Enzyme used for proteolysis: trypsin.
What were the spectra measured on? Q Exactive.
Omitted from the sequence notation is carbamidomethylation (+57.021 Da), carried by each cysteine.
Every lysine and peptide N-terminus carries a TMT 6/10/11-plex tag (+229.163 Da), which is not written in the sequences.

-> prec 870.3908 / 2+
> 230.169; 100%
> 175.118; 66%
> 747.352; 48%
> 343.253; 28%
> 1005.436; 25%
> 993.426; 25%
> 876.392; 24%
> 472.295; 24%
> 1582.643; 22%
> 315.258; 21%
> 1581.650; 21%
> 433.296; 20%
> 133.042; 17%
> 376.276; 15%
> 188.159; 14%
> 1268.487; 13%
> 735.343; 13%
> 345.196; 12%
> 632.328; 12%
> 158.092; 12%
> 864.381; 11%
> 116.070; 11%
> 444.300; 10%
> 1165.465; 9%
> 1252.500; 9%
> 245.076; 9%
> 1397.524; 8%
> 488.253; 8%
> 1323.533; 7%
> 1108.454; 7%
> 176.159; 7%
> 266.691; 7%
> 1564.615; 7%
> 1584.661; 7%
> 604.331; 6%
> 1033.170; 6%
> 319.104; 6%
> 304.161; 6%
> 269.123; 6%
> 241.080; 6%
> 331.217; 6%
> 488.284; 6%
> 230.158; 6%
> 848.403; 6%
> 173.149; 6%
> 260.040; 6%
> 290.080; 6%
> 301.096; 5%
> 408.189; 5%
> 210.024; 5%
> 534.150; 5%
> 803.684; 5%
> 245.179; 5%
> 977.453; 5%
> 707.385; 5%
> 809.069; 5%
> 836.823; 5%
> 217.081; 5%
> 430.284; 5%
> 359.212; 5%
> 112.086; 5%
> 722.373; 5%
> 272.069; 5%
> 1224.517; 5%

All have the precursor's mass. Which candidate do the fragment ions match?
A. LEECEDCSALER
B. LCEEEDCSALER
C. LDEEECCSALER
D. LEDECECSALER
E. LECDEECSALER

The peptide is LECDEECSALER (E). Matched fragment ions of the b and y series: 12 for A, 12 for B, 10 for C, 14 for D and 18 for E.

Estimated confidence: firm, 99%
Assigned peaks:
immonium R-NH3: 112.09
immonium C(cam): 133.04
y1-NH3: 158.09
y1: 175.12
int DE-CO: 217.08
intact tag: 230.17
int DE: 245.08
int EC-H2O: 272.07
int EC: 290.08
int CSA-H2O: 301.10
y2: 304.16
a1: 315.26
int CSA: 319.10
b1: 343.25
a2: 444.30
b2: 472.30
y4: 488.28
int ECDE: 534.15
a3: 604.33
b3: 632.33
y6: 735.34
b4: 747.35
a5: 848.40
y7: 864.38
b5: 876.39
y8: 993.43
b6: 1005.44
y9: 1108.45
b7: 1165.47
b8: 1252.50
y10: 1268.49
b9: 1323.53
y11: 1397.52